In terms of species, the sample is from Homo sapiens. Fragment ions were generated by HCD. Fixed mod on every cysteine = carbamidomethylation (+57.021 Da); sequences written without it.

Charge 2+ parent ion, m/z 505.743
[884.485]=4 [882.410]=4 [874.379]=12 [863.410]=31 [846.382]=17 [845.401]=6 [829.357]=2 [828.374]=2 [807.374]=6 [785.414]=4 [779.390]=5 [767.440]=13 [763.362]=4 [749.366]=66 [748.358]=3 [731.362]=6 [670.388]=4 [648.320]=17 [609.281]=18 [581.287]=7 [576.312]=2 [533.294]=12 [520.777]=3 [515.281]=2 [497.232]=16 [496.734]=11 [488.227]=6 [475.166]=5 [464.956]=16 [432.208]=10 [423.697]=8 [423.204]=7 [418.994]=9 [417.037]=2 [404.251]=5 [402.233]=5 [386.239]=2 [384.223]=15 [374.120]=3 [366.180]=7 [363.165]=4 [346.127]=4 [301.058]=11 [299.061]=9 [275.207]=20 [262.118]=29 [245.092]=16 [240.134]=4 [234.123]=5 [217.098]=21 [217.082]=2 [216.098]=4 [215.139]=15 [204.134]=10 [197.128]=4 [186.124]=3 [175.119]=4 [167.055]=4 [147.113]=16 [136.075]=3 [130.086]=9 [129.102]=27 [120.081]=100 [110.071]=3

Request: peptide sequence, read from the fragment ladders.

The precursor appears at m/z 505.743 with charge 2+; its neutral mass is 1009.471 Da.

The y-ion series, read from the C-terminus, with a start of 19.018 (water plus a proton):
y1 147.113: +128.095 = K
y2 275.207: +128.094 = K
y3 404.251: +129.044 = E
y4 533.294: +129.043 = E
y5 648.320: +115.026 = D
y6 749.366: +101.046 = T
y7 863.410: +114.044 = N
Subtracting the last y ion from MH+: 147.07 = F

In the b series, reading runs from the N-terminus and begins at a proton (1.007):
b2 262.118: +261.111 = possibly F + N (order not shown)
b3 363.165: +101.047 = T

Sequence matched: FNTDEEKK (theoretical mass 1009.472 Da).

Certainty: high
Assignments:
- 120.081: Imm-F
- 129.102: y1-H2O+
- 130.086: y1-NH3+
- 147.113: y1+
- 216.098: internal-NT
- 217.082: internal-TD
- 234.123: a2+
- 245.092: b2-NH3+
- 262.118: b2+
- 275.207: y2+
- 363.165: b3+
- 366.180: y6-H2O++
- 374.120: internal-DEE
- 386.239: y3-H2O+
- 404.251: y3+
- 423.204: y7-H2O++
- 423.697: y7-NH3++
- 432.208: y7++
- 475.166: internal-TDEE
- 496.734: parent-H2O++
- 497.232: parent-NH3++
- 515.281: y4-H2O+
- 533.294: y4+
- 648.320: y5+
- 731.362: y6-H2O+
- 749.366: y6+
- 845.401: y7-H2O+
- 846.382: y7-NH3+
- 863.410: y7+